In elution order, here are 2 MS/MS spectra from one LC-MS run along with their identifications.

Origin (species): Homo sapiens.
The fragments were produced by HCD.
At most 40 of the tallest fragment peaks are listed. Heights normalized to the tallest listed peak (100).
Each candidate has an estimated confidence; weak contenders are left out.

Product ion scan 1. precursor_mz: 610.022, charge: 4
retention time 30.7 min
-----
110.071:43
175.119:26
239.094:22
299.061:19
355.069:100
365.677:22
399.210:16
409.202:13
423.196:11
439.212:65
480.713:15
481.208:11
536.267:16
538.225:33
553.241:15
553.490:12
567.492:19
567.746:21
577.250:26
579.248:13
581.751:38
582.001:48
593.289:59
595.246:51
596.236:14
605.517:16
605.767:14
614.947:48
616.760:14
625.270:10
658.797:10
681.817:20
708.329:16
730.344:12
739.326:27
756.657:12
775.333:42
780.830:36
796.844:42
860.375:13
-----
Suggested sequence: LGGHDDLHDDLQEDFHGHSHR
Posterior probability: 99%
Chemical formula: C102H145N35O36
Observed mass: 2436.059 Da
Peak annotations:
-----
110.071:43 <imm. H>
175.119:26 <y1>
239.094:22 <?>
299.061:19 <?>
355.069:100 <?>
365.677:22 <y6 2+>
399.210:16 <y3>
409.202:13 <?>
423.196:11 <b8 2+>
439.212:65 <y7 2+>
480.713:15 <b9 2+>
481.208:11 <?>
536.267:16 <y4>
538.225:33 <b10 2+>
553.241:15 <y18 4+>
553.490:12 <y18 4+ iso1>
567.492:19 <y19 4+>
567.746:21 <y19 4+ iso1>
577.250:26 <y14 3+>
579.248:13 <?>
581.751:38 <y20 4+>
582.001:48 <y20 4+ iso1>
593.289:59 <y5>
595.246:51 <b6>
596.236:14 <?>
605.517:16 <precursor-H2O 4+>
605.767:14 <precursor-NH3 4+>
614.947:48 <y15 3+>
616.760:14 <y10-NH3 2+>
625.270:10 <y10 2+>
658.797:10 <b12 2+>
681.817:20 <y11 2+>
708.329:16 <b7>
730.344:12 <y6>
739.326:27 <y12 2+>
756.657:12 <?>
775.333:42 <y20 3+>
780.830:36 <b14 2+>
796.844:42 <y13 2+>
860.375:13 <?>
-----

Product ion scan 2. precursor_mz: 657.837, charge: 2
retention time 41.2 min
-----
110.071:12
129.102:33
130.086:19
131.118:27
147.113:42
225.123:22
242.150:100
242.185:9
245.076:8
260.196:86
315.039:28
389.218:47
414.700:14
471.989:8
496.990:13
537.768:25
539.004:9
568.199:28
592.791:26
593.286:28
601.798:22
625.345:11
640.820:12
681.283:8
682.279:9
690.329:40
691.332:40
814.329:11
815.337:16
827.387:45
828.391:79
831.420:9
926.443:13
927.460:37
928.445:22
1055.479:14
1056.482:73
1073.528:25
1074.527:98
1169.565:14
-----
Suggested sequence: IQFVHGEEDLK
Posterior probability: 99%
Chemical formula: C59H91N15O19
Observed mass: 1313.659 Da
Peak annotations:
-----
110.071:12 <imm. H>
129.102:33 <y1-H2O>
130.086:19 <y1-NH3>
131.118:27 <?>
147.113:42 <y1>
225.123:22 <b2-NH3>
242.150:100 <b2>
242.185:9 <y2-H2O>
245.076:8 <int(ED)>
260.196:86 <y2>
315.039:28 <?>
389.218:47 <b3>
414.700:14 <?>
471.989:8 <?>
496.990:13 <?>
537.768:25 <?>
539.004:9 <?>
568.199:28 <?>
592.791:26 <?>
593.286:28 <?>
601.798:22 <?>
625.345:11 <b5>
640.820:12 <?>
681.283:8 <?>
682.279:9 <?>
690.329:40 <y6>
691.332:40 <?>
814.329:11 <?>
815.337:16 <?>
827.387:45 <y7>
828.391:79 <?>
831.420:9 <?>
926.443:13 <?>
927.460:37 <?>
928.445:22 <?>
1055.479:14 <b9>
1056.482:73 <?>
1073.528:25 <y9>
1074.527:98 <?>
1169.565:14 <?>
-----